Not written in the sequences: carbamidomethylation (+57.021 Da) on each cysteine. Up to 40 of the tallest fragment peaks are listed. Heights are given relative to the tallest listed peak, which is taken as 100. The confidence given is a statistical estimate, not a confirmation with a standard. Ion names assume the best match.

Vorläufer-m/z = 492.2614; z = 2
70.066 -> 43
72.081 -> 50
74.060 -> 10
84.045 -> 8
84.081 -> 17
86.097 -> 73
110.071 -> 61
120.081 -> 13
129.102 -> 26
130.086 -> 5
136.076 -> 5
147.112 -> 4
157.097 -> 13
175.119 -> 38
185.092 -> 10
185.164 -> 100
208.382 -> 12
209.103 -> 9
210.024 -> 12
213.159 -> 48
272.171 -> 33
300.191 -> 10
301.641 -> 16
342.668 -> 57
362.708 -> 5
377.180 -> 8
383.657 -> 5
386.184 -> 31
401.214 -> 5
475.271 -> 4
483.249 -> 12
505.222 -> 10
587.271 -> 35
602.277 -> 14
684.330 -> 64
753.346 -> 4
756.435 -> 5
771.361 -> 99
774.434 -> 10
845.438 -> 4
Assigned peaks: 70.07 imm P, 72.08 imm V, 84.05 imm E-H2O, 86.10 imm L/I, 157.10 internal SP-CO, 175.12 y1, 185.09 internal SP, 185.16 a2, 213.16 b2, 272.17 y2, 300.19 b3, 342.67 y6++, 377.18 y7-H2O++, 386.18 y7++, 401.21 y3, 587.27 y5, 684.33 y6, 753.35 y7-H2O, 771.36 y7
Peptide: LVSPGEEPR
Match confidence: 0.99
Calculated mass: 982.5084 Da
Error: -0.1 ppm
Intensity explained: 74%
Source protein: 8-oxo-dGTP diphosphatase (RAM_41275, A0A9R0P5I3)
Taxon: Amycolatopsis mediterranei
Observed mass: 982.508 Da

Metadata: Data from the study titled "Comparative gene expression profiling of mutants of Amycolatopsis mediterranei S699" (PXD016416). The biological material was derived from Amycolatopsis mediterranei S699. The sample: material: cells. Digestion: trypsin. Acquisition instrument: Q Exactive.